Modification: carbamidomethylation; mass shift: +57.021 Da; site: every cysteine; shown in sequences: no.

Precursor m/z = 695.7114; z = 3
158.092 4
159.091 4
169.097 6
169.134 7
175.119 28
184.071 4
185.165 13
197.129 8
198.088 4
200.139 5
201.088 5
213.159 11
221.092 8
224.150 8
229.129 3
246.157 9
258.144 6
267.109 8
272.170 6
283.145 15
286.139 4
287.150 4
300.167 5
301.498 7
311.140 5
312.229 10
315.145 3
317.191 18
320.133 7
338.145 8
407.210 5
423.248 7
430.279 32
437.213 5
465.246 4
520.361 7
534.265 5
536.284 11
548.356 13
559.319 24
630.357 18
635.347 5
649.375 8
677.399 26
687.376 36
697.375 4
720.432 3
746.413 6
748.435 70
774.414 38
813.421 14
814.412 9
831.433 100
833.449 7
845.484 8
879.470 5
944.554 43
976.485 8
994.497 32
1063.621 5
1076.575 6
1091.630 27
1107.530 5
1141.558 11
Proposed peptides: {"LVVVHEAPVFYGSGAEIAAR": 0.99}
Molecular formula: C96H149N25O27; Calculated monoisotopic mass: 2084.1055 Da; Precursor mass error: +3.3 ppm; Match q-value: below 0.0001; Protein: 3-methyl-2-oxobutanoate dehydrogenase (2-methylpropanoyl-transferring) (OGH68_18970, A0ABY6I8M9); Protein's organism: Streptomyces peucetius; Precursor neutral mass: 2084.112 Da; Stretches of unproven order: L1-V2, V4-H5
Ion assignments: 158.092 y1-17; 169.097 internal AP; 169.134 internal PV-28; 175.119 y1; 185.165 a2; 197.129 internal PV; 201.088 internal EA; 213.159 b2; 221.092 internal YG; 229.129 y2-17; 246.157 y2; 267.109 internal HE; 283.145 internal FY-28; 300.167 y3-17; 311.140 internal FY; 312.229 b3; 317.191 y3; 320.133 internal HEA-18; 338.145 internal HEA; 407.210 y9-18^2+; 423.248 b8^2+; 430.279 y4; 437.213 internal VHEA; 465.246 internal VVHE; 520.361 a5; 548.356 b5; 559.319 y5; 630.357 y6; 677.399 b6; 687.376 y7; 748.435 b7; 774.414 y8; 813.421 y9-18; 814.412 y9-17; 831.433 y9; 845.484 b8; 944.554 b9; 976.485 y10-18; 994.497 y10; 1091.630 b10; 1141.558 y11

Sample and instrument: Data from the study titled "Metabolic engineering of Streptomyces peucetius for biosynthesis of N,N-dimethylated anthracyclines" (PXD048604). This sample is of Streptomyces peucetius subsp. caesius origin. Proteins were digested with trypsin. The instrument in this experiment was Q Exactive HF; ions were fragmented by HCD.